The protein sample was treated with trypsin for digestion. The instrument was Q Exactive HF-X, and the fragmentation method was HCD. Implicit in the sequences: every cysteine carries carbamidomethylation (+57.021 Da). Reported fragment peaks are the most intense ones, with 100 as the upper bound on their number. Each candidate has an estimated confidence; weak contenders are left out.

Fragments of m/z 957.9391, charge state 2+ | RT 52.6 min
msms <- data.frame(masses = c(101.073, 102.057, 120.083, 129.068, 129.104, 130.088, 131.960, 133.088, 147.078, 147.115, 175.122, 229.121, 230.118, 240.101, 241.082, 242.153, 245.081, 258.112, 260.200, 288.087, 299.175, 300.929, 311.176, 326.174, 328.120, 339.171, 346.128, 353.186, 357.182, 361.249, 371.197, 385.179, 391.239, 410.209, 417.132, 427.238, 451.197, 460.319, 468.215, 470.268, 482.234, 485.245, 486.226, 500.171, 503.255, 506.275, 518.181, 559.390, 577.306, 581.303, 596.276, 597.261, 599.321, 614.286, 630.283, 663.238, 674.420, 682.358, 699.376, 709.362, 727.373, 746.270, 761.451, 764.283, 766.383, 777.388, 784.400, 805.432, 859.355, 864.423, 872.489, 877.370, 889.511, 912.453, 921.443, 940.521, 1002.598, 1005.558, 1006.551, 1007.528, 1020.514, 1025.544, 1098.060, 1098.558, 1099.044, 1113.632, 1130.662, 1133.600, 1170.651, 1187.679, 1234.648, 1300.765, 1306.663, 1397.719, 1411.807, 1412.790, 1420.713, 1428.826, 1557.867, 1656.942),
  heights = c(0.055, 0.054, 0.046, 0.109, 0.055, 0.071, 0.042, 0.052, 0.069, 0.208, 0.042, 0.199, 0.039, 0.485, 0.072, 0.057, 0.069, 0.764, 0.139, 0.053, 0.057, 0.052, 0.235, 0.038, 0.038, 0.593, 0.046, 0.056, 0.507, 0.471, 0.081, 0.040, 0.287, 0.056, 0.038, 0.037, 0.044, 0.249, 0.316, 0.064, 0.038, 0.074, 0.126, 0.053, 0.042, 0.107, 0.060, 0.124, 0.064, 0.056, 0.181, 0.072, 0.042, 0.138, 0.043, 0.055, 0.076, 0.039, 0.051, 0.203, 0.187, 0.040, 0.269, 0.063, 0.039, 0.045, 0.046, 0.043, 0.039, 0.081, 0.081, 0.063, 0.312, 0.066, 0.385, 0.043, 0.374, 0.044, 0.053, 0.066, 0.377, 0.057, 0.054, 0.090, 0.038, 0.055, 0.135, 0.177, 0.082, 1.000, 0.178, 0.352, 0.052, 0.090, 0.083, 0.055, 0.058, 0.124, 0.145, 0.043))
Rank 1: GDDETYTIVGSAEADPFK (high)
Mods: none
Elemental formula: C83H123N19O33
Calculated monoisotopic mass: 1913.8531 Da
Mass error: +5.5 ppm
Share of listed intensity explained: 19%
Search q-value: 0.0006
Protein match: Transcription elongation factor GreA (greA, A0A1D2L036)
Residues: 115-132
Taxon: Brochothrix thermosphacta
Peak labels:
921.443	y9
1020.514	y10
391.239	y3
147.115	y1
1234.648	y12
1133.600	y11
1397.719	y13
864.423	y8
130.088	y1-NH3
577.306	y5
877.370	b8-H2O
764.283	b7-H2O
518.181	b5
129.104	y1-H2O
663.238	b6-H2O
102.057	imm(E)
288.087	b3
500.171	b5-H2O
120.083	imm(F)
777.388	y7
417.132	b4